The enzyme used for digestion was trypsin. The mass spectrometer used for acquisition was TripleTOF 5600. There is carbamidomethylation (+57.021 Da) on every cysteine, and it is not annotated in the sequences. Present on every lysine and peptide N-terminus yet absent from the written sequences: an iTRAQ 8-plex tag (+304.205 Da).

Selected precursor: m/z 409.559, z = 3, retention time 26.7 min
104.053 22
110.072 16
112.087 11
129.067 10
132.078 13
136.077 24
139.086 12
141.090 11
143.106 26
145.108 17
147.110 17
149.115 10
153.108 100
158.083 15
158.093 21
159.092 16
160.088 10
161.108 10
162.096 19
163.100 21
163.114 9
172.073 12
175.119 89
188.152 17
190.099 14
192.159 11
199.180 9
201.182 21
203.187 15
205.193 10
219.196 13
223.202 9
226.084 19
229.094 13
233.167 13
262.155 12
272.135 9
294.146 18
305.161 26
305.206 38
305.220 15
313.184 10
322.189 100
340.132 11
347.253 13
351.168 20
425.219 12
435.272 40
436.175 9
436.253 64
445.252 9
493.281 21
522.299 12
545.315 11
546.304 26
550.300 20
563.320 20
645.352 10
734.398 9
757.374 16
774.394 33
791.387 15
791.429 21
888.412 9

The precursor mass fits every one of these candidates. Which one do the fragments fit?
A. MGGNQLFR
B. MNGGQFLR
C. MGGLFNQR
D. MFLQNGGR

A, which is MGGNQLFR. The matched b and y ions number 9 for A, 6 for B, 6 for C and 3 for D.

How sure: 99%
What each peak is: M immonium (104.053); R-NH3 immonium (112.087); y1-NH3 (158.093); int(GN) (172.073); y1 (175.119); int(GGN) (229.094); y2-NH3 (305.161); y2 (322.189); y3 (435.272); b1 (436.253); b2 (493.281); a3 (522.299); y4-NH3 (546.304); b3 (550.300); y4 (563.320); y6 (734.398); b5-H2O (774.394); y7 (791.429)